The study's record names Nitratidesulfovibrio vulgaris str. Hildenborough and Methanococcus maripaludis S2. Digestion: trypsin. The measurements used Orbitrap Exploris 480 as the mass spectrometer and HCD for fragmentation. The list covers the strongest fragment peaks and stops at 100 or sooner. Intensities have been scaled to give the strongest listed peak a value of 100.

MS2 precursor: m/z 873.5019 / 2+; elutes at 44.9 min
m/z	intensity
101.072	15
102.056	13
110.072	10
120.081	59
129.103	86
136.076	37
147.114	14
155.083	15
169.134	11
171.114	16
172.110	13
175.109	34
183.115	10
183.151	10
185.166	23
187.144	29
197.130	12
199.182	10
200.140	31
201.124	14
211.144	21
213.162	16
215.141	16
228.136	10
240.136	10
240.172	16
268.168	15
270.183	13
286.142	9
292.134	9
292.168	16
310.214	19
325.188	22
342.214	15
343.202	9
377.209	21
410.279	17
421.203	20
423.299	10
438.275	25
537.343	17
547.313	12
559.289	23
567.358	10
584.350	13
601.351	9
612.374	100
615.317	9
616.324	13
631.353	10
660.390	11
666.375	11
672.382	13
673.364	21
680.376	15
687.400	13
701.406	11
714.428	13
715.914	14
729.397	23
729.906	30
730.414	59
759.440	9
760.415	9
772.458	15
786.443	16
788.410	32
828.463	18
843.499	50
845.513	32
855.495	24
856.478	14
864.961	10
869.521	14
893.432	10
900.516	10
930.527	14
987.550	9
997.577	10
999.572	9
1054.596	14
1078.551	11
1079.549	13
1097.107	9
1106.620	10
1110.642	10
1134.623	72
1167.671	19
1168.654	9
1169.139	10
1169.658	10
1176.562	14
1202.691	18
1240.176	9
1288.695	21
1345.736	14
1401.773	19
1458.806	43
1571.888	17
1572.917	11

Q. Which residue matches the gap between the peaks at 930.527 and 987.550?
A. The difference is 57.023, which corresponds to glycine (G), residue mass 57.021.

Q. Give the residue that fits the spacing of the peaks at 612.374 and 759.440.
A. They sit 147.066 apart, and that matches phenylalanine (F) (residue mass 147.068).

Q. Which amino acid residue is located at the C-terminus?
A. That is glycine (G).

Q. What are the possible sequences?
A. YKEPLVISGFPGIGLVG
Confidence: 0.99

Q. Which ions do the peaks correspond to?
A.
102.056  immonium E
120.081  immonium F
136.076  immonium Y
175.109  y2+
228.136  internal-GIG
268.168  internal-PGI
270.183  y3-H2O+
292.168  b2+
310.214  internal-PLV
325.188  internal-PGIG
421.203  b3+
423.299  internal-PLVI
438.275  internal-PGIGL
537.343  internal-PGIGLV
612.374  y7+
631.353  b5+
701.406  b13++
729.906  b14++
730.414  b6+
759.440  y8+
786.443  b15++
843.499  b7+
930.527  b8+
987.550  b9+
1106.620  a10+
1134.623  b10+
1288.695  b12+
1401.773  b13+
1458.806  b14+
1571.888  b15+

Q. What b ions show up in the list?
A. b2, b3, b5, b6, b7, b8, b9, b10, b12, b13, b14 and b15.

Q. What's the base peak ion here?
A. The ion y7+ gives the peak at m/z 612.374; it corresponds to the last 7 residues (PGIGLVG), charge 1+.